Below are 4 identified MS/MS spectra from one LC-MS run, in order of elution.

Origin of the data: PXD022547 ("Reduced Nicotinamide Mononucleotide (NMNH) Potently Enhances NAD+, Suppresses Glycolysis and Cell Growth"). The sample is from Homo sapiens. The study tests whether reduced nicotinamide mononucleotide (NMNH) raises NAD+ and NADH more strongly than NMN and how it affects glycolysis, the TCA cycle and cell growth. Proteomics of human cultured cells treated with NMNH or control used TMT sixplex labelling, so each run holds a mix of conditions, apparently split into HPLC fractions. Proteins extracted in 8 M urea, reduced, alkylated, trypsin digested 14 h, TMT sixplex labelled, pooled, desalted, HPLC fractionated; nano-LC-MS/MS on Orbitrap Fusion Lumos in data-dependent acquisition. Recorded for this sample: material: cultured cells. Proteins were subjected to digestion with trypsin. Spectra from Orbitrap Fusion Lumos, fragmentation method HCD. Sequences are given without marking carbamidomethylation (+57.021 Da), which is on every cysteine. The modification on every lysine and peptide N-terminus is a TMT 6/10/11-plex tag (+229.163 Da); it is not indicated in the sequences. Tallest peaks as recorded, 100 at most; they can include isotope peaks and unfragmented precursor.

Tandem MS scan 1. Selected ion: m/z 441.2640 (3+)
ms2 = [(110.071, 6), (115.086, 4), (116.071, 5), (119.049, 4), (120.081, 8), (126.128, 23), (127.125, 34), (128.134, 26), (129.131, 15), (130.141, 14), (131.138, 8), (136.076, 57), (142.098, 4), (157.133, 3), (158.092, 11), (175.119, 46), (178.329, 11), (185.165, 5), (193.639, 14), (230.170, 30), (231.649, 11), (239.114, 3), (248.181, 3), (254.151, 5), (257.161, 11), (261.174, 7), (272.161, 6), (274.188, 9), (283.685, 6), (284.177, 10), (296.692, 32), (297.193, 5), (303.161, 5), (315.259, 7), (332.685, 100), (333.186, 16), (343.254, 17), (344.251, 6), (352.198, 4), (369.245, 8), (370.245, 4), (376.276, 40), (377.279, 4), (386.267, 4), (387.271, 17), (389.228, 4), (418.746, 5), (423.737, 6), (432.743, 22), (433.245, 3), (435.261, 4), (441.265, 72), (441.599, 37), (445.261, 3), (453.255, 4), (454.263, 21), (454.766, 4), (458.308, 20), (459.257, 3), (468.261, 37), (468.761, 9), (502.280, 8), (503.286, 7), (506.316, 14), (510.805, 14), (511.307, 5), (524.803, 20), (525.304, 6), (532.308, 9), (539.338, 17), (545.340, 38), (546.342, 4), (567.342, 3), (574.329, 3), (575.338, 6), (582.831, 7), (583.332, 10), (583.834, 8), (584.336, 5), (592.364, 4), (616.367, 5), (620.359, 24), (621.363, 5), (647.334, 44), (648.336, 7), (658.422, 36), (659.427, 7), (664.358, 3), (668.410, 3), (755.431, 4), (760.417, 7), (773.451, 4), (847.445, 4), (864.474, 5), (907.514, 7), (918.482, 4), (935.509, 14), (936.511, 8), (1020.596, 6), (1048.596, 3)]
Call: RYDLSALVR
ID confidence: almost certain
Other contenders: none
Modified residues: only the fixed ones; Calculated mass: 1320.7717 Da; Protein's organism: Homo sapiens; Order not shown by the fragments: none
Assignments:
126.128: reporter ion
127.125: reporter ion
128.134: reporter ion
129.131: reporter ion
130.141: reporter ion
131.138: reporter ion
136.076: imm. Y
158.092: y1-NH3
175.119: y1
193.639: b1 2+
230.170: tag ion
254.151: int LSA-H2O
257.161: y2-NH3
272.161: int LSA
274.188: y2
332.685: b3 2+
333.186: b3 2+ M+1
386.267: b1
387.271: y3
389.228: b4 2+
423.737: b5-H2O 2+
432.743: b5 2+
433.245: b5 2+ M+1
435.261: p-H2O 3+
441.265: p 3+
441.599: p 3+ M+1
458.308: y4
459.257: b6-H2O 2+
468.261: b6 2+
468.761: b6 2+ M+1
524.803: b7 2+
525.304: b7 2+ M+1
532.308: b2-NH3
545.340: y5
546.342: y5 M+1
647.334: b3-NH3
648.336: b3-NH3 M+1
658.422: y6
659.427: y6 M+1
664.358: b3
760.417: b4-NH3
773.451: y7
847.445: b5-NH3
864.474: b5
907.514: a6
918.482: b6-NH3
935.509: b6
936.511: b6 M+1
1048.596: b7

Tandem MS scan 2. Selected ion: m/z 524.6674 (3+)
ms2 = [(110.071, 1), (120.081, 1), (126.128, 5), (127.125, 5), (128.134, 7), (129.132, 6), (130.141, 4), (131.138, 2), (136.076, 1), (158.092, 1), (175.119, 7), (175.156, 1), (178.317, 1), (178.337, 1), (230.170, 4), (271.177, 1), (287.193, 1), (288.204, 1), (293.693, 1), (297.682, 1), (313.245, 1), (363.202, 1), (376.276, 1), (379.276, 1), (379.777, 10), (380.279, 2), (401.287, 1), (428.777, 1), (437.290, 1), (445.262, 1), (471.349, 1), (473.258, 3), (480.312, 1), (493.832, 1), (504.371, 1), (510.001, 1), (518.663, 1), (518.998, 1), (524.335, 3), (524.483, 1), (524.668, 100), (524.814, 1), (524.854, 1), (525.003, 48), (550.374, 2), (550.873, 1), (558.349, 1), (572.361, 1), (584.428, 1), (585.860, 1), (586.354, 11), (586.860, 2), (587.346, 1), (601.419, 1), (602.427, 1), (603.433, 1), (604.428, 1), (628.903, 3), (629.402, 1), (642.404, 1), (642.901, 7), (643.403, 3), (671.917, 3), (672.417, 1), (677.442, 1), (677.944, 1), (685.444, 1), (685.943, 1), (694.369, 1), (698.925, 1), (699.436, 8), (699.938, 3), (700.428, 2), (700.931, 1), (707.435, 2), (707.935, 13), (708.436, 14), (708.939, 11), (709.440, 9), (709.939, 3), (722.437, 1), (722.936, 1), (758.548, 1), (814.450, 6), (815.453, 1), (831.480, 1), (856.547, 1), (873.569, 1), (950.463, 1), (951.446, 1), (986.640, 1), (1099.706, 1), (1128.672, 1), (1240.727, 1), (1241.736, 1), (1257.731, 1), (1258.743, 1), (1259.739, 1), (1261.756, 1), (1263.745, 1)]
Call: GGELLDKILR
ID confidence: almost certain
Other contenders: none
Modified residues: only the fixed ones; Calculated mass: 1570.9812 Da; Order not shown by the fragments: G2-E3
Assignments:
126.128: reporter ion
127.125: reporter ion
128.134: reporter ion
129.132: reporter ion
130.141: reporter ion
131.138: reporter ion
158.092: y1-NH3
175.119: y1
230.170: tag ion
271.177: y2-NH3
287.193: b1
288.204: y2
379.777: y4 2+
380.279: y4 2+ M+1
401.287: y3
428.777: y5-NH3 2+
437.290: y5 2+
445.262: a3
471.349: int KI
473.258: b3
493.832: y6 2+
518.663: p-H2O 3+
518.998: p-H2O 3+ M+1
524.668: p 3+
525.003: p 3+ M+1
550.374: y7 2+
550.873: y7 2+ M+1
586.354: b7 2+
586.860: b7 2+ M+1
642.901: b8 2+
643.403: b8 2+ M+1
758.548: y4
814.450: b6
815.453: b6 M+1
856.547: y5-NH3
873.569: y5

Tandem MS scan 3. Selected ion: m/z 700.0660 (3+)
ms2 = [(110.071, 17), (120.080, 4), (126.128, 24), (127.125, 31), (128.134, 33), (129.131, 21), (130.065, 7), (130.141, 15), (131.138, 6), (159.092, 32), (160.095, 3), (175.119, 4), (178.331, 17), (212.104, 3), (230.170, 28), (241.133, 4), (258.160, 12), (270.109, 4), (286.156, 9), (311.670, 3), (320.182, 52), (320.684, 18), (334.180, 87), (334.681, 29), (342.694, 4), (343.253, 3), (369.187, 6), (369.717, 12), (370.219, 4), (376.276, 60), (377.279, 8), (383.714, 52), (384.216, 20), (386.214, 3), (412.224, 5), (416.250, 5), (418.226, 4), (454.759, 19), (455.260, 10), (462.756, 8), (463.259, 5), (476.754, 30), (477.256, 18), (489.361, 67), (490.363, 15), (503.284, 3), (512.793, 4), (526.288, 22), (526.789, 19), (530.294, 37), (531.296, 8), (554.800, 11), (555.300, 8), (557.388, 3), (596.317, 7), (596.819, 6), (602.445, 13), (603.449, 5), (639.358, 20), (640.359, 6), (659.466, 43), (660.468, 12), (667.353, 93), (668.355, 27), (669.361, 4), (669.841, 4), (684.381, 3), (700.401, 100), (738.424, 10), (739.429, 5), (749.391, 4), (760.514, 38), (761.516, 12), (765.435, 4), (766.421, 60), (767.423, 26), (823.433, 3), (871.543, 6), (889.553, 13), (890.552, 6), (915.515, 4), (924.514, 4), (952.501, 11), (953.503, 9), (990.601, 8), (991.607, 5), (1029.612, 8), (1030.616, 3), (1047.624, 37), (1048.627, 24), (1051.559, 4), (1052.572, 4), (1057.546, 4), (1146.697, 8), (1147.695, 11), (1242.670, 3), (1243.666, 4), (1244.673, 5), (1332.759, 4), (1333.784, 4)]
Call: WNHVWVGTETGILK
ID confidence: almost certain
Other contenders: none
Modified residues: only the fixed ones; Calculated mass: 2097.1777 Da; Protein's organism: Homo sapiens; Order not shown by the fragments: none
Assignments:
110.071: imm. H
126.128: reporter ion
127.125: reporter ion
128.134: reporter ion
129.131: reporter ion
130.141: reporter ion
131.138: reporter ion
159.092: imm. W
160.095: imm. W M+1
230.170: tag ion
258.160: int VW-CO
286.156: int VW
334.180: b3 2+
334.681: b3 2+ M+1
376.276: y1
377.279: y1 M+1
383.714: b4 2+
384.216: b4 2+ M+1
416.250: b1
476.754: b5 2+
477.256: b5 2+ M+1
489.361: y2
490.363: y2 M+1
526.288: b6 2+
526.789: b6 2+ M+1
530.294: b2
531.296: b2 M+1
554.800: b7 2+
555.300: b7 2+ M+1
596.317: b8-H2O 2+
596.819: b8-H2O 2+ M+1
602.445: y3
603.449: y3 M+1
639.358: a3
640.359: a3 M+1
659.466: y4
660.468: y4 M+1
667.353: b3
668.355: b3 M+1
669.361: b3 M+2
669.841: b9 2+
738.424: a4
739.429: a4 M+1
749.391: b4-NH3
760.514: y5
761.516: y5 M+1
766.421: b4
767.423: b4 M+1
871.543: y6-H2O
889.553: y6
890.552: y6 M+1
952.501: b5
953.503: b5 M+1
990.601: y7
991.607: y7 M+1
1029.612: y8-H2O
1030.616: y8-H2O M+1
1047.624: y8
1048.627: y8 M+1
1146.697: y9
1147.695: y9 M+1

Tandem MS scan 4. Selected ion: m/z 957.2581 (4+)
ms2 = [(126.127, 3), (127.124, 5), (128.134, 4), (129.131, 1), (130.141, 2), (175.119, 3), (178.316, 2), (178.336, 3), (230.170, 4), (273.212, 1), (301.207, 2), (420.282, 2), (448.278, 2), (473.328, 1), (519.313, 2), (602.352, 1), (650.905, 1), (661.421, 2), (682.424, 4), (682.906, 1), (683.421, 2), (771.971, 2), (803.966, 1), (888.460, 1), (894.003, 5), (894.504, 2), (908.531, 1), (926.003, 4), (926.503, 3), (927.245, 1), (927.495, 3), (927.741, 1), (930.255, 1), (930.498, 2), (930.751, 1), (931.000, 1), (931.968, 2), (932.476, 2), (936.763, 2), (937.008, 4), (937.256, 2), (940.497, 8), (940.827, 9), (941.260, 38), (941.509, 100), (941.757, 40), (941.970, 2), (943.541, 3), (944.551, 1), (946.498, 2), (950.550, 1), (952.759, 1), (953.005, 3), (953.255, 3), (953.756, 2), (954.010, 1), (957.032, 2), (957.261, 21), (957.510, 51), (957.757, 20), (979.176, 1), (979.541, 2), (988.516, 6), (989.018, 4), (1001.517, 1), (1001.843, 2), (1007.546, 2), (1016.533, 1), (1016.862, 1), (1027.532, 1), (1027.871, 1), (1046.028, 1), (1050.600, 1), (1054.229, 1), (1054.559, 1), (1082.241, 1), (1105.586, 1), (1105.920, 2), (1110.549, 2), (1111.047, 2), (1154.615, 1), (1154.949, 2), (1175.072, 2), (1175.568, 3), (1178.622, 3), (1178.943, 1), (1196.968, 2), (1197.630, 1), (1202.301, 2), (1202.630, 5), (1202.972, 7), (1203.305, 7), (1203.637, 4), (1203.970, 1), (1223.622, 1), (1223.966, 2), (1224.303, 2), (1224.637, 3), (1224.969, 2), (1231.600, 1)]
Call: AFAM[Oxidation]IIDKLEEDISSSMTNSTAASRPPVTLR
ID confidence: almost certain
Other contenders: none
Modified residues: oxidation on M4; Calculated mass: 3825.0058 Da; Protein's organism: Homo sapiens; Order not shown by the fragments: I6-D7, S15-M17, T18-R25, P26-L30
Assignments:
126.127: reporter ion
127.124: reporter ion
128.134: reporter ion
129.131: reporter ion
130.141: reporter ion
175.119: y1
230.170: tag ion
273.212: a1
301.207: b1
420.282: a2
448.278: b2
519.313: b3
602.352: b4-CH4SO
682.424: y6
682.906: b8 2+
683.421: y6 M+1
803.966: b10 2+
888.460: y17 2+
908.531: y8-NH3
926.003: b12 2+
926.503: b12 2+ M+1
931.968: y18 2+
932.476: y18 2+ M+1
940.497: y24 3+
940.827: y24 3+ M+1
941.260: p-CH4SO 4+
941.509: p-CH4SO 4+ M+1
941.757: p-CH4SO 4+ M+2
943.541: b7-CH4SO
944.551: b7-CH4SO M+1
952.759: p-H2O 4+
953.005: p-NH3 4+
953.255: p-NH3 4+ M+1
957.261: p 4+
957.510: p 4+ M+1
957.757: p 4+ M+2
988.516: y19 2+
989.018: y19 2+ M+1
1007.546: b7
1016.533: y26 3+
1016.862: y26 3+ M+1
1046.028: y20 2+
1050.600: y10-NH3
1054.229: y27 3+
1054.559: y27 3+ M+1
1110.549: y21 2+
1111.047: y21 2+ M+1
1175.072: y22 2+
1175.568: y22 2+ M+1
1178.622: b17 2+
1231.600: y23 2+